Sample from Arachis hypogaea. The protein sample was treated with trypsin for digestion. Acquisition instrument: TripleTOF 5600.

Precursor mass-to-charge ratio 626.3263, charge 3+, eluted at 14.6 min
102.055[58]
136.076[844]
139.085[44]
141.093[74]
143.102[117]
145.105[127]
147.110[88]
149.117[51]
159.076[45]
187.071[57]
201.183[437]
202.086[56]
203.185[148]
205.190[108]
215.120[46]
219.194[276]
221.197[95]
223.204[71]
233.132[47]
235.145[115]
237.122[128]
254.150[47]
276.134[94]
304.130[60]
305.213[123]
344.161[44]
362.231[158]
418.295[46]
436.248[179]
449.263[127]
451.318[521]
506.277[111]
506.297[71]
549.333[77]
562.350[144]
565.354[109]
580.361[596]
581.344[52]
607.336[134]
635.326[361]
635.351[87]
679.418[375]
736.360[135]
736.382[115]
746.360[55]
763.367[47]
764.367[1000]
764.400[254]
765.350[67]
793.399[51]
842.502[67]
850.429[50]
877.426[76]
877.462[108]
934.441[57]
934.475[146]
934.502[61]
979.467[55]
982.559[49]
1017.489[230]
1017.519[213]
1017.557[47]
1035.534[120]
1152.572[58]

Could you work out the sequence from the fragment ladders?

Since the precursor at m/z 626.3263 has charge 3+, its neutral mass is 1875.957 Da.

y series | from C-terminus | start H2O + H+ (19.018):
y1 451.318: +432.300 = K(+304.21)
y2 580.361: +129.043 = E
y3 679.418: +99.057 = V
Difference between MH+ and the last y ion: 1197.55 = an unread stretch

Beginning at a proton (1.007), read the b ions from the N-terminus:
b1 362.231: +361.224 = G with the terminal +304.21
b2 449.263: +87.032 = S
b3 506.297: +57.034 = G
b4 635.326: +129.029 = E
b5 764.367: +129.041 = E
b6 877.462: +113.095 = L/I
b7 934.475: +57.013 = G
b8 1035.534: +101.059 = T

The complement of y 679.418 lies 163.02 from b 1035.534: Y

(itraq8)-GSGEEIGTYVEK(itraq8), calculated mass 1876.004 Da, is the peptide that was matched. Telling L from I takes more than these masses.

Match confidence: 0.99
Peaks accounted for: 764.367 -> b5, 136.076 -> imm. Y, 580.361 -> y2, 451.318 -> y1, 679.418 -> y3, 635.326 -> b4, 1017.519 -> b8-H2O, 362.231 -> b1, 934.475 -> b7, 562.350 -> y2-H2O, 607.336 -> a4, 449.263 -> b2, 305.213 -> whole tag, 1035.534 -> b8, 877.462 -> b6, 506.297 -> b3, 842.502 -> y4, 102.055 -> imm. E, 187.071 -> internal-GE, 746.360 -> b5-H2O, 982.559 -> y6-H2O, 159.076 -> internal-GT